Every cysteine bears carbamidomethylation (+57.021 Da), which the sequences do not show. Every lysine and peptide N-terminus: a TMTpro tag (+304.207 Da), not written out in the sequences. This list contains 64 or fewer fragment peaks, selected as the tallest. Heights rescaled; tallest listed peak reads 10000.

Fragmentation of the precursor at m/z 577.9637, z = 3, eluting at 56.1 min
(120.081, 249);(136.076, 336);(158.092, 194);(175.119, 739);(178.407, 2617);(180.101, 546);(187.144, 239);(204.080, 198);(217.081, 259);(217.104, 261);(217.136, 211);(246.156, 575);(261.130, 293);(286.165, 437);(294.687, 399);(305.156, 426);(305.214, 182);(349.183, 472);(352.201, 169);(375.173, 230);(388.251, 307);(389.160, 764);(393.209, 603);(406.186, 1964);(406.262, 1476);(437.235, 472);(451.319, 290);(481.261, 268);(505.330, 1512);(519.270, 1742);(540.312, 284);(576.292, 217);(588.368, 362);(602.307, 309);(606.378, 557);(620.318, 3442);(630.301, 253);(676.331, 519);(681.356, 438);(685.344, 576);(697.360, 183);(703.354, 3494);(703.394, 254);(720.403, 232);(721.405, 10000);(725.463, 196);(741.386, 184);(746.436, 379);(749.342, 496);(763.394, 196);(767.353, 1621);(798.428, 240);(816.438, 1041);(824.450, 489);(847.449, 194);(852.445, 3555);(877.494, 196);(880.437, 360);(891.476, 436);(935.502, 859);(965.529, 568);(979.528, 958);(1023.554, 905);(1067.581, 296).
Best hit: TVTDMLM[Oxidation]TICAR
Confidence in the match: 0.99
Other contenders: none found
Modifications: oxidation on M7
Molecular formula: C65[13C]7H127N17[15N]2O23S3
Calculated mass: 1730.8690 Da
Backbone bonds with an ion: 11 of 11
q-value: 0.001
Protein's organism: Homo sapiens
Order taken from the database: none
Fragment annotation:
(120.081, 249) unknown;(136.076, 336) unknown;(158.092, 194) y1-17;(175.119, 739) y1;(178.407, 2617) unknown;(180.101, 546) unknown;(187.144, 239) unknown;(204.080, 198) unknown;(217.081, 259) int TD;(217.104, 261) unknown;(217.136, 211) unknown;(246.156, 575) y2;(261.130, 293) unknown;(286.165, 437) unknown;(294.687, 399) unknown;(305.156, 426) unknown;(305.214, 182) intact tag;(349.183, 472) unknown;(352.201, 169) unknown;(375.173, 230) y6-18^2;(388.251, 307) unknown;(389.160, 764) y3-17;(393.209, 603) unknown;(406.186, 1964) y3;(406.262, 1476) b1;(437.235, 472) unknown;(451.319, 290) unknown;(481.261, 268) unknown;(505.330, 1512) b2;(519.270, 1742) y4;(540.312, 284) unknown;(576.292, 217) unknown;(588.368, 362) b3-18;(602.307, 309) y5-18;(606.378, 557) b3;(620.318, 3442) y5;(630.301, 253) unknown;(676.331, 519) unknown;(681.356, 438) unknown;(685.344, 576) unknown;(697.360, 183) unknown;(703.354, 3494) y6-64;(703.394, 254) b4-18;(720.403, 232) unknown;(721.405, 10000) b4;(725.463, 196) unknown;(741.386, 184) unknown;(746.436, 379) unknown;(749.342, 496) y6-18;(763.394, 196) unknown;(767.353, 1621) y6;(798.428, 240) unknown;(816.438, 1041) y7-64;(824.450, 489) a5;(847.449, 194) unknown;(852.445, 3555) b5;(877.494, 196) unknown;(880.437, 360) y7;(891.476, 436) unknown;(935.502, 859) unknown;(965.529, 568) b6;(979.528, 958) unknown;(1023.554, 905) unknown;(1067.581, 296) unknown.

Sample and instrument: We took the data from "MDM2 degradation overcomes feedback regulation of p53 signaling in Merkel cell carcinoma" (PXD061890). Organism of origin: Homo sapiens. Enzyme: trypsin. Peptides were fragmented with HCD and the spectra were recorded on Orbitrap Fusion Lumos.